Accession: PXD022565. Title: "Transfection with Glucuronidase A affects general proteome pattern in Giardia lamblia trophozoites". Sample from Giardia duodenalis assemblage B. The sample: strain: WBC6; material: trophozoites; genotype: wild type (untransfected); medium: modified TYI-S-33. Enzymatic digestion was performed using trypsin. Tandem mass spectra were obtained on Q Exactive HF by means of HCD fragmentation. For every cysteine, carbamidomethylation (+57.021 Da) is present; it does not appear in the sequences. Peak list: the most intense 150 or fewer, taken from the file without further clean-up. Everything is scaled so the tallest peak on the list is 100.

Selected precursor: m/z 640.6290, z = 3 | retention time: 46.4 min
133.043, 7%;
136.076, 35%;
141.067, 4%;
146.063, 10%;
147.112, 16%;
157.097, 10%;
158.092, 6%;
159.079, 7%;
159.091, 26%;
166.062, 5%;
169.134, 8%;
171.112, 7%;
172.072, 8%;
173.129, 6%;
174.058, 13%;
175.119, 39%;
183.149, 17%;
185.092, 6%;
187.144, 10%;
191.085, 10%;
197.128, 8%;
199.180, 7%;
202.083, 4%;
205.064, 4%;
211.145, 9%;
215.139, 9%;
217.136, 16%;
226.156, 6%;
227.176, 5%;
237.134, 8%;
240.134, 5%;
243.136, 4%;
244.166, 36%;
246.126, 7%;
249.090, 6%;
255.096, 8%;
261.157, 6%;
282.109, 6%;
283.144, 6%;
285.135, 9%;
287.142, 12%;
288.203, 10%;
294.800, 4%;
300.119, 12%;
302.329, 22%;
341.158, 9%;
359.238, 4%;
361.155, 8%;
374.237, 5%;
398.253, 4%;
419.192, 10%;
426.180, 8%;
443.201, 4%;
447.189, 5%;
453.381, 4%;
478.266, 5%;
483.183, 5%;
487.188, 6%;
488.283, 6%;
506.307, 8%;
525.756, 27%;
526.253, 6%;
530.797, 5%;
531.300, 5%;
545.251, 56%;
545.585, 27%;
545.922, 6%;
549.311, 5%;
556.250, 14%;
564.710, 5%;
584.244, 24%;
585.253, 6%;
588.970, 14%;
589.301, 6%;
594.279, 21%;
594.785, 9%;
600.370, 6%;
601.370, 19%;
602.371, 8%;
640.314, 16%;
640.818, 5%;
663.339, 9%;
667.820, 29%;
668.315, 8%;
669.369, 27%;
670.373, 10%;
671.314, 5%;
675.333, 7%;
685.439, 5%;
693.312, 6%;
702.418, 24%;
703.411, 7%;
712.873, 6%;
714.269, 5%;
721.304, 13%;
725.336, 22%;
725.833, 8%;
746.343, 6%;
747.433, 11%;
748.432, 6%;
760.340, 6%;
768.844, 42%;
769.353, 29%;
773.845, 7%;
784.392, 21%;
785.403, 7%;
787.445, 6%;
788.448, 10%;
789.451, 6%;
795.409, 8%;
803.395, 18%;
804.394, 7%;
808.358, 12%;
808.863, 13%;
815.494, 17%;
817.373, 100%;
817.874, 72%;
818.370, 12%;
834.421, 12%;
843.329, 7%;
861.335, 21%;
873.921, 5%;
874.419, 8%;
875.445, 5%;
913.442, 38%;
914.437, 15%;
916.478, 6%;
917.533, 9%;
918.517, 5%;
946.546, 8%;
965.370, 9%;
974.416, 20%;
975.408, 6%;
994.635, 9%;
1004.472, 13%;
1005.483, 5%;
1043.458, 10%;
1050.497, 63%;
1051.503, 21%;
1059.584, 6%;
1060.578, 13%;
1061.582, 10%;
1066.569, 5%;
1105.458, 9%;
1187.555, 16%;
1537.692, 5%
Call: [+42.0106]-MLPSDFHHEDYFALR, 0.99
PTMs: acetylation on the N-terminus; Chemical formula: C88H122N22O25S; Calculated mass: 1918.8672 Da; Mass error: -1.1 ppm; Matched intensity: 49%; Backbone bonds with an ion: 14 of 14; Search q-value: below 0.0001; Observed mass: 1918.865 Da
Annotation:
136.076  Y immonium
146.063  a1
158.092  y1-NH3
174.058  b1
175.119  y1
282.109  int. PSD-H2O
287.142  b2
288.203  y2
300.119  int. PSD
359.238  y3
447.189  int. PSDF
506.307  y4
525.756  y8 2+
526.253  y8 2+ isotope
545.251  y13 3+
545.585  y13 3+ isotope
545.922  y13 3+ 2nd isotope
584.244  int. PSDFH
585.253  int. PSDFH isotope
594.279  y9 2+
594.785  y9 2+ isotope
667.820  y10 2+
669.369  y5
670.373  y5 isotope
721.304  int. PSDFHH
725.336  y11 2+
725.833  y11 2+ isotope
760.340  y12-NH3 2+
768.844  y12 2+
784.392  y6
785.403  y6 isotope
808.358  y13-H2O 2+
808.863  y13-H2O 2+ isotope
817.373  y13 2+
817.874  y13 2+ isotope
818.370  y13 2+ 2nd isotope
873.921  y14 2+
874.419  y14 2+ isotope
913.442  y7
914.437  y7 isotope
1050.497  y8
1051.503  y8 isotope
1187.555  y9